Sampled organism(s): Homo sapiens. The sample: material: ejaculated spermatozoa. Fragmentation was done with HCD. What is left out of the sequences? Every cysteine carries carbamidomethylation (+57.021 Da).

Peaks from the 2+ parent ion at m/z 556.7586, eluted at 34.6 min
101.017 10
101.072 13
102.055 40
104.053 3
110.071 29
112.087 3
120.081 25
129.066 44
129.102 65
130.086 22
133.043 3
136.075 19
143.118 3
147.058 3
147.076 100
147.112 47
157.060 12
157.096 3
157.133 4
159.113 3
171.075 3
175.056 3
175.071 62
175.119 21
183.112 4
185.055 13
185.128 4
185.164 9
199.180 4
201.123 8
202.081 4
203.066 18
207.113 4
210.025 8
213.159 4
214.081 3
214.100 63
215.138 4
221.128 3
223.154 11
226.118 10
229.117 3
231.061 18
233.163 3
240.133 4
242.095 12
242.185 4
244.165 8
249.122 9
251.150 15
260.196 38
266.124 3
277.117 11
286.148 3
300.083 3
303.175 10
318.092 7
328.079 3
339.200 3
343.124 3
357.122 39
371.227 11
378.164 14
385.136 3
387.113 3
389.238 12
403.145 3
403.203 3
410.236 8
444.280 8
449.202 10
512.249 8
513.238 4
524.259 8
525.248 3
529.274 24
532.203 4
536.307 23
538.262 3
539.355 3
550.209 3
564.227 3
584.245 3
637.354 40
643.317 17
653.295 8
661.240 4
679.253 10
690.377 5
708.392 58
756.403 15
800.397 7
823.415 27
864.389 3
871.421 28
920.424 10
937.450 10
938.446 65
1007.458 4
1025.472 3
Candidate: SSN[Deamidated]DATFEIK [0.99]
Modifications: deamidation on N3; Molecular formula: C47H73N11O20; Theoretical neutral mass: 1111.5033 Da; Precursor error: -0.6 ppm; Intensity explained: 56%; Cleavages seen: 9 of 9; Source protein: Pyruvate dehydrogenase E1 component subunit alpha, testis-specific form, mitochondrial (PDHA2, P29803); Taxon: Homo sapiens; Precursor neutral mass: 1111.503 Da
Peak annotations: imm E at 102.055, imm F at 120.081, y1-H2O+ at 129.102, y1-NH3+ at 130.086, a2+ at 147.076, y1+ at 147.112, b2-H2O+ at 157.060, b2+ at 175.071, int(SN[Deamidated]-H2O) at 185.055, int(SN[Deamidated]) at 203.066, int(TF-CO) at 221.128, int(N[Deamidated]D) at 231.061, y2-H2O+ at 242.185, int(TF) at 249.122, y2+ at 260.196, int(FE) at 277.117, int(SN[Deamidated]D-H2O) at 300.083, int(SN[Deamidated]D) at 318.092, y3-H2O+ at 371.227, int(TFE) at 378.164, b4-H2O+ at 387.113, y3+ at 389.238, int(N[Deamidated]DAT) at 403.145, y7-H2O++ at 403.203, int(ATFE) at 449.202, y9++ at 513.238, y4+ at 536.307, y5+ at 637.354, y6-H2O+ at 690.377, y6+ at 708.392, y7+ at 823.415, y8+ at 938.446, y9-H2O+ at 1007.458, y9+ at 1025.472